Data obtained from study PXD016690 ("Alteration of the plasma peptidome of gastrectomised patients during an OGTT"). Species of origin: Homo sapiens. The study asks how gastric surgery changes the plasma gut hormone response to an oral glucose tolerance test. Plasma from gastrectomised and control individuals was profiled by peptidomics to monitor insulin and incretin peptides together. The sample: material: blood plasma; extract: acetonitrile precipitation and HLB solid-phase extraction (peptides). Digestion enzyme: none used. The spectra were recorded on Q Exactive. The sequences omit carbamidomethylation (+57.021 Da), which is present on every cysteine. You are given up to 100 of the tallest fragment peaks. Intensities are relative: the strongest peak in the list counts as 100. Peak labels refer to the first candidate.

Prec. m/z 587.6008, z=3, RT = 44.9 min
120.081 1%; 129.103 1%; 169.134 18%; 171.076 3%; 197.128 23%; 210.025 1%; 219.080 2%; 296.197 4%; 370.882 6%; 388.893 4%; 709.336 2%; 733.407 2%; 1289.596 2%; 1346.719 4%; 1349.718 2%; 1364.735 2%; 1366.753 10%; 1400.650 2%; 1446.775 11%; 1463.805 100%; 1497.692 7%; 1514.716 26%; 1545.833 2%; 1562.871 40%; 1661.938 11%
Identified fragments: y11 1289.596 | b11++ 709.336 | b12 +P 1514.716 | y12-NH3 1400.650 | b12-NH3 1497.692 | a2 219.080
Call: DMPQMRMELERPGGN
Match confidence: 60%
Competing matches: something else (40%)